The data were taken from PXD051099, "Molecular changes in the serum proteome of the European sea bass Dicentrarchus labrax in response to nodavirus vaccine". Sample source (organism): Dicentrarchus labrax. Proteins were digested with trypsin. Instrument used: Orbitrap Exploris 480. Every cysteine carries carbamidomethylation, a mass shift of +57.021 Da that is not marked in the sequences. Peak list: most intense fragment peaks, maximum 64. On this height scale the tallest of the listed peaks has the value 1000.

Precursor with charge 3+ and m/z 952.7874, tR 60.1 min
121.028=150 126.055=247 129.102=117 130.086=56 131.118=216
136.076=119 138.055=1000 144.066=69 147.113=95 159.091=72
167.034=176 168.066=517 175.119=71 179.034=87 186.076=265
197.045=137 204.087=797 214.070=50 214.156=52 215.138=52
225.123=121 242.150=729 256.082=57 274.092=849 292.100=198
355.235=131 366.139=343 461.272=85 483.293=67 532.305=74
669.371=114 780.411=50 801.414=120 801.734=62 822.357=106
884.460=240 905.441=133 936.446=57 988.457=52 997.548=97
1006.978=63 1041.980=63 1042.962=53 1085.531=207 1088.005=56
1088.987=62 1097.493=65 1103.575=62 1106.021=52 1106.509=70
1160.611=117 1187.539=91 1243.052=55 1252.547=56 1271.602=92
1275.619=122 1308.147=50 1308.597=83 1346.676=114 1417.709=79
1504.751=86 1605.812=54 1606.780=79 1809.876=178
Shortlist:
  LQLQYQENSM(+15.99)TSAADYISQHASQVK	99%
PTMs: oxidation on M10; Formula: C121H190N34O44S; Bonds covered: 17 of 24; Order not fixed by the main ion series: L1-Q2, E7-M10, S18-Q19, S22-V24
Assigned peaks: y1-H2O+ (129.102), y1-NH3+ (130.086), Imm-Y (136.076), y1+ (147.113), a2+ (214.156), b2-NH3+ (225.123), b2+ (242.150), b3+ (355.235), y4+ (461.272), b4+ (483.293), y5+ (532.305), y6+ (669.371), y7-NH3+ (780.411), y8+ (884.460), y9+ (997.548), y19++ (1041.980), y20-NH3++ (1097.493), y20++ (1106.021), y10+ (1160.611), y21++ (1187.539), y22-NH3++ (1243.052), y11+ (1275.619), y12+ (1346.676), y13+ (1417.709), y14+ (1504.751), y15+ (1605.812)